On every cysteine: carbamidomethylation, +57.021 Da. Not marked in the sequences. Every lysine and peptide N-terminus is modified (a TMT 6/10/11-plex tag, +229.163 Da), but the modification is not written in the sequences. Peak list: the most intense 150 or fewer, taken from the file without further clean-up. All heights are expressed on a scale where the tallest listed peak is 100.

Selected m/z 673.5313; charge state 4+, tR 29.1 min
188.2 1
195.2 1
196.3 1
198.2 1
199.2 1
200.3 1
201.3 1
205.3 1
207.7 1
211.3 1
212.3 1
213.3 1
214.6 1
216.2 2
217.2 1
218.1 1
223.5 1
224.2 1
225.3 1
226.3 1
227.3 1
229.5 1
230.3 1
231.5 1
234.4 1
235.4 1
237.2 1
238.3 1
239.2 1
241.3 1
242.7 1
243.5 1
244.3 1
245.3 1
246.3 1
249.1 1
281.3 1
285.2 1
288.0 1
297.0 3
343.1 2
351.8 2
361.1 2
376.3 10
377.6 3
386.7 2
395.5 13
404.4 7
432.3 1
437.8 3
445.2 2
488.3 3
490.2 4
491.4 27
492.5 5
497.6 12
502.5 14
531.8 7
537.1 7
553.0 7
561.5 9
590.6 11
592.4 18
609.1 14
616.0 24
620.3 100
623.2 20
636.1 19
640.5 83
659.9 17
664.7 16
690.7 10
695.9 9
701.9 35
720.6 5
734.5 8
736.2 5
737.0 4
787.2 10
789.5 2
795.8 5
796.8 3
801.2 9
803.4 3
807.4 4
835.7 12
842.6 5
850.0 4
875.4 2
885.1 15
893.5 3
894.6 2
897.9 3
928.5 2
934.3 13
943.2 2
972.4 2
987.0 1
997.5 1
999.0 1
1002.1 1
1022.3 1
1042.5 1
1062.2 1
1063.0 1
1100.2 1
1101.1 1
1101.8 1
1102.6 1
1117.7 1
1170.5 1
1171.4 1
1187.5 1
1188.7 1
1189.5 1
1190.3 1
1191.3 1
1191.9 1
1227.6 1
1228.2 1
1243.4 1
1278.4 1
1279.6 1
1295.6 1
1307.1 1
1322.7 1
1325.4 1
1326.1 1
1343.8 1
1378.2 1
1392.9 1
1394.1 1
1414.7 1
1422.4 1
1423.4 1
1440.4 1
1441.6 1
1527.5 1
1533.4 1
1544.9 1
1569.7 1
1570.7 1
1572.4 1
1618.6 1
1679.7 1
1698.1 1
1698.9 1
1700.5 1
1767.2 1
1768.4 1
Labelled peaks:
376.3 y1 +K
491.4 y2 +D
592.4 y3 +T
297.0 y3++
720.6 y4 +Q
807.4 y5 +S
404.4 y5++
497.6 y7++ +SV
795.8 y12++
490.2 b2 +M[Oxidation]L
561.5 b3 +A
850.0 b12++
893.5 b13++ +S
789.5 y5-H2O
787.2 y12-H2O++
437.8 b6-H3PO4++
502.5 b7-H3PO4++
1227.6 b9-H3PO4
801.2 b12-H3PO4++
492.5 y2 isotope
Match: M[Oxidation]LAES[Phospho]DES[Phospho]GDEESVSQTDK, possible or M[Oxidation]LAES[Phospho]DESGDEES[Phospho]VSQTDK, possible
Positional isomers that this scan does not fully resolve.
Source protein: Oxysterol-binding protein 1 (OSBP, P22059)
Location: 186-204
Species: Homo sapiens

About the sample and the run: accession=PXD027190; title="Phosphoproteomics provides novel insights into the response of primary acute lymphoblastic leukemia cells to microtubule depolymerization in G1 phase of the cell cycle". Organism of origin: Homo sapiens. RIPA lysis, FASP trypsin/LysC digestion, TMT10-plex labelling, TiO2 and Fe-NTA phosphopeptide enrichment, basic pH RP fractionation into 18 super-fractions, nanoLC C18, Orbitrap Fusion Lumos SPS-MS3. Sample details: strain: ALL-5 primary acute lymphoblastic leukemia cells; material: cells (G1 phase, elutriated); health: acute lymphoblastic leukemia; medium: Iscove's Modified Dulbecco's Medium with supplements; extract: phosphopeptide enriched (TiO2 and Fe-NTA). The digesting enzyme was trypsin. These spectra were measured on Orbitrap Fusion Lumos. Expect fragment mass errors of up to 0.5 m/z.